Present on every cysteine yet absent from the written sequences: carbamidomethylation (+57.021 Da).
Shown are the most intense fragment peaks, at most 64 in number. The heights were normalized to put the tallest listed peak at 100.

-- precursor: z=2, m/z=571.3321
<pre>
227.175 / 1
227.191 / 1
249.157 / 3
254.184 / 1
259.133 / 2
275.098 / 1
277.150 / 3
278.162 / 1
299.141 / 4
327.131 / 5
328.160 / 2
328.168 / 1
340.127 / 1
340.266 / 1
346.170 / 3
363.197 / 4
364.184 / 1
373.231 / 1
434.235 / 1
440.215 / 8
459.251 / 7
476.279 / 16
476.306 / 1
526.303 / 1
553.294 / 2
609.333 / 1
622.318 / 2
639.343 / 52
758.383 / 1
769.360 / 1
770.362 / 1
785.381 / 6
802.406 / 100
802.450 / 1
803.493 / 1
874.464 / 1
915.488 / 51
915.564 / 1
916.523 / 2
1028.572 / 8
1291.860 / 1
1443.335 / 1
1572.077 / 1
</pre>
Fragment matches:
y(3)	363.20
y(4)	476.28
y(5)	639.34
y(6)	802.41
y(7)	915.49
y(8)	1028.57
b(2)	227.18
y(3)-NH3	346.17
y(4)-NH3	459.25
y(5)-NH3	622.32
y(6)-NH3	785.38
YY internal	327.13
YIS internal	364.18
IYY internal	440.22
Proposed peptides:
1. LLIYYISTR (99%)
Calculated monoisotopic mass: 1140.6543 Da
Precursor mass error: -4.1 ppm
Cleavages seen: 6 of 8
Measured neutral mass: 1140.650 Da
Residues whose order the peaks leave open: S7-R9

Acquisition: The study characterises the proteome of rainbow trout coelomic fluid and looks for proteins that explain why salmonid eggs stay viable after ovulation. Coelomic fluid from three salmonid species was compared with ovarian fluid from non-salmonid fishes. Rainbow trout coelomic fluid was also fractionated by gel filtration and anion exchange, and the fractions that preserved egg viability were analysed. The digest was prepared with trypsin. Acquisition was done on timsTOF Pro.